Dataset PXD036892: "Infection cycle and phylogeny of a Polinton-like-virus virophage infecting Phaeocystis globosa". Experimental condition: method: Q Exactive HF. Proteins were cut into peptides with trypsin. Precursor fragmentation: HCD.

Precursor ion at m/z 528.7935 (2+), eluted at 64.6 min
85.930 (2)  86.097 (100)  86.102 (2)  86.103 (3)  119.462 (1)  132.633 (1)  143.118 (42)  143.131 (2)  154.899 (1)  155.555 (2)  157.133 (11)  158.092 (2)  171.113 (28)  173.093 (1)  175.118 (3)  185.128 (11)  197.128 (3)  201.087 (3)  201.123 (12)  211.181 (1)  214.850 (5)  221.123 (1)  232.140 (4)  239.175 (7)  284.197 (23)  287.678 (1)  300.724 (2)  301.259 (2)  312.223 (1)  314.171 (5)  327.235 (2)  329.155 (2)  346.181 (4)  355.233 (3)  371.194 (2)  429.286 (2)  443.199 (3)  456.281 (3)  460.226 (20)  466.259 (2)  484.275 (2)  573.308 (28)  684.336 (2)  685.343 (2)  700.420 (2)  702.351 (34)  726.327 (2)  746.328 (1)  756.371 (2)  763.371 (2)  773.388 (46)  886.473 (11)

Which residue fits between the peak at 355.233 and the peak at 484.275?
Here the gap is 129.042, a match for glutamate (E) with its residue mass of 129.043.

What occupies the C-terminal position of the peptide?
R (arginine).

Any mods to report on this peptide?
No, none.

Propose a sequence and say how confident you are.
GLLAEINNGR
Conf.: high, 99%

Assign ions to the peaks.
immonium L/I (86.097) | y7+ (773.388) | a2+ (143.118) | y6+ (702.351) | y5+ (573.308) | b2+ (171.113) | b3+ (284.197) | y4+ (460.226) | int LA-CO (157.133) | y8+ (886.473) | int LA (185.128) | int LAE (314.171) | y2+ (232.140) | y3+ (346.181) | b4+ (355.233) | int AE (201.087) | y4-NH3+ (443.199) | a5+ (456.281) | y1+ (175.118) | y6-H2O+ (684.336) | b5+ (484.275) | y3-NH3+ (329.155) | y1-NH3+ (158.092) | int AE-CO (173.093)

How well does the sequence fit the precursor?
+0.1 ppm, based on a calculated m/z of 528.7935.

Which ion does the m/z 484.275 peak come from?
The signal at m/z 484.275 corresponds to b5+, namely the first 5 residues (GLLAE), charge 1+.